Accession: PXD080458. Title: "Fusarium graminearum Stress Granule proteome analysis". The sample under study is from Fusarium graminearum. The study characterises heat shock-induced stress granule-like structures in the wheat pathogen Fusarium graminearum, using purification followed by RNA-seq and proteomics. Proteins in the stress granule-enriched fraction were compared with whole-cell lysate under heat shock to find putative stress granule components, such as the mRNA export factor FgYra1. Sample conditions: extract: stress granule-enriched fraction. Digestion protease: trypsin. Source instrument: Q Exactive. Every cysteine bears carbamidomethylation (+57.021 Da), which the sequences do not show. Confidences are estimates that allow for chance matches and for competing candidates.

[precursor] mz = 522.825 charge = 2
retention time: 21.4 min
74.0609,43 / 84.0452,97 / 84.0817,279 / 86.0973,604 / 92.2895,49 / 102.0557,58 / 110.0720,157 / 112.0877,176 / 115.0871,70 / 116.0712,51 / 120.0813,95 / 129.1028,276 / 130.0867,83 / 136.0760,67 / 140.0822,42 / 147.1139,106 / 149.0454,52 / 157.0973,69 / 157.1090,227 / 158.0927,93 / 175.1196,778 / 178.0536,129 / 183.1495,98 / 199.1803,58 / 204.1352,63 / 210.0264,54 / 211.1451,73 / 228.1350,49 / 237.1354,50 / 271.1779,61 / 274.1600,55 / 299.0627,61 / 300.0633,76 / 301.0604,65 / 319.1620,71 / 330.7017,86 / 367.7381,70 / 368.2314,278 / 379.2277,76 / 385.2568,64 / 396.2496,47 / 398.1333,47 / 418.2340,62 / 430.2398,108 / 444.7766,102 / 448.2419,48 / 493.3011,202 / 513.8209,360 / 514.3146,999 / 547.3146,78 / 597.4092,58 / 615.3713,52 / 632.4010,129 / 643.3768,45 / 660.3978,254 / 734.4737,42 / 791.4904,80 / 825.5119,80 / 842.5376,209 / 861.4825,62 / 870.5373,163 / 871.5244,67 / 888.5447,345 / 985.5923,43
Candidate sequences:
1. RPGHVLPLR, probability 99%
Chemical formula: C47H81N17O10; Monoisotopic mass: 1043.6352 Da; Protein match: 3,4-dihydroxy-2-butanone 4-phosphate synthase (FUG_LOCUS693, A0A2H3FLK9); Residues: 131-139; Measured neutral mass: 1043.635 Da
Peak annotations:
514.3146,precursor-17^2
175.1196,y1
86.0973,immonium L/I
513.8209,precursor-18^2
888.5447,y8
368.2314,y3-17
660.3978,b6
157.1090,y1-18
842.5376,a8
112.0877,immonium R-17
870.5373,b8
110.0720,immonium H
632.4010,a6
444.7766,y8^2
183.1495,int LP-28
158.0927,y1-17
330.7017,b6^2
791.4904,y7
547.3146,b5
379.2277,b7^2
211.1451,int LP
367.7381,y6^2
871.5244,y8-17
385.2568,y3
271.1779,y2-17
597.4092,y5
274.1600,b5^2
237.1354,b2-17
448.2419,b4
396.2496,y7^2
643.3768,b6-17
734.4737,y6